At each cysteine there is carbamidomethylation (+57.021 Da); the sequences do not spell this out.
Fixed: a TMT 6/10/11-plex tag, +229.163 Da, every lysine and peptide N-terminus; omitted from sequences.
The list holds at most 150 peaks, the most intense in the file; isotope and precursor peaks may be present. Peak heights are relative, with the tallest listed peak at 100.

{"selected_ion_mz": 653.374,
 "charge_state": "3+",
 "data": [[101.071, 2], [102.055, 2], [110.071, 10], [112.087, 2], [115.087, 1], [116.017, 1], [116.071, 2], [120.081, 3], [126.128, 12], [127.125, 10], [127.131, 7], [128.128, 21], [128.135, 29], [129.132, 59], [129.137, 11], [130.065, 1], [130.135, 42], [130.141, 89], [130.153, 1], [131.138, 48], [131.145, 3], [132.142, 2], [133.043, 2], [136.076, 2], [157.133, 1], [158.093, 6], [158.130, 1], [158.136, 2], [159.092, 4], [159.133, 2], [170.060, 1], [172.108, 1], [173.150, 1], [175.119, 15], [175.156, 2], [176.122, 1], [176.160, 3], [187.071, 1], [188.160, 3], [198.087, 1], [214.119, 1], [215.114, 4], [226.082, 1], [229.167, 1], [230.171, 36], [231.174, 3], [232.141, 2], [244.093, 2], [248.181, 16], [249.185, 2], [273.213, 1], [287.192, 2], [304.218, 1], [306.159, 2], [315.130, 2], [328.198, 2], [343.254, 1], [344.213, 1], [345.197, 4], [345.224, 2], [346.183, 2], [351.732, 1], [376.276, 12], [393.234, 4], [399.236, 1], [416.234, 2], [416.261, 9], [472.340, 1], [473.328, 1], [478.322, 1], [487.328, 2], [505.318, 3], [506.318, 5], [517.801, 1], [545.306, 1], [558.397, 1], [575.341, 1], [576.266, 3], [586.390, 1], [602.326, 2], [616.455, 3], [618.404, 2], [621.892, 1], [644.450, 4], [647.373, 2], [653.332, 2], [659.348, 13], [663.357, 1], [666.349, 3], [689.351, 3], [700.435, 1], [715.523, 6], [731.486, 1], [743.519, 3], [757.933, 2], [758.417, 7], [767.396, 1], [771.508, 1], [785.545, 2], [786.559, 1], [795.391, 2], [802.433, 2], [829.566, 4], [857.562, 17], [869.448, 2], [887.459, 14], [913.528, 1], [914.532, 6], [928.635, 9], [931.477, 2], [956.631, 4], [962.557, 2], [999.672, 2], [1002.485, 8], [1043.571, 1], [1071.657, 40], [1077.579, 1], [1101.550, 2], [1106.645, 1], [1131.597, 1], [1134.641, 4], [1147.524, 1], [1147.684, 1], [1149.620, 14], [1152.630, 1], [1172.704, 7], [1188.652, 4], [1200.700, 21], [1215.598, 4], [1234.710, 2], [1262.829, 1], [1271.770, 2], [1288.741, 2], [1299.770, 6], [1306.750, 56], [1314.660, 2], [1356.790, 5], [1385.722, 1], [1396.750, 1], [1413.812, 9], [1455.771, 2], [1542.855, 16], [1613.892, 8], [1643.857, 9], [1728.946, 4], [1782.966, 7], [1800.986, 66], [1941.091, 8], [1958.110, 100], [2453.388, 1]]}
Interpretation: GKVNVDEVGGEALGR
Confidence: high, 99%
Modifications: only the fixed ones
Molecular formula: C78[13C]8H146N22[15N]2O27
Theoretical neutral mass: 1957.0998 Da
Backbone bonds with an ion: 14 of 14
Source protein: Hemoglobin subunit beta (HBB, P68871)
Protein positions: 17-31
Organism: Homo sapiens
Measured neutral mass: 1957.100 Da
Termini: one end was not made by the enzyme
Residues whose order the peaks leave open: none
Peaks accounted for:
1958.110 → p
130.141 → reporter ion
129.132 → reporter ion
131.138 → reporter ion
130.135 → reporter ion
1071.657 → b6
230.171 → cleaved tag
128.135 → reporter ion
1200.700 → b7
128.128 → reporter ion
857.562 → b4
1542.855 → b11
175.119 → y1
887.459 → y9
659.348 → y7
126.128 → reporter ion
129.137 → reporter ion
127.125 → reporter ion
416.261 → y4
1413.812 → b10
928.635 → a5
1613.892 → b12
1002.485 → y10
127.131 → reporter ion
1172.704 → a7
758.417 → y8
715.523 → a3
1299.770 → b8
158.093 → y1-17
1356.790 → b9
829.566 → a4
956.631 → b5
215.114 → y2-17
644.450 → b2
1215.598 → y12
743.519 → b3
231.174 → cleaved tag+i
616.455 → a2
131.145 → reporter ion
869.448 → y9-18
112.087 → imm(R-17)
602.326 → y6
1271.770 → a8
102.055 → imm(E)
232.141 → y2
1101.550 → y11
244.093 → int(GGE)
315.130 → int(GGEA)
328.198 → y3-17
1314.660 → y13
132.142 → reporter ion+i
345.224 → y3
287.192 → b1
647.373 → p-18^3
226.082 → int(GGE-18)
545.306 → y5
214.119 → int(VGG)
399.236 → y4-17
176.122 → y1+i

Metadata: organism=Homo sapiens. Recorded for this sample: material: esophageal biopsy; multiplexed: Barrett's esophagus, paired adjacent normal and non-Barrett's control biopsies. The proteins were cleaved with trypsin. Analysis was carried out on Q Exactive HF-X. Fragment m/z values are singly charged equivalents where a charge could be assigned, and as recorded otherwise.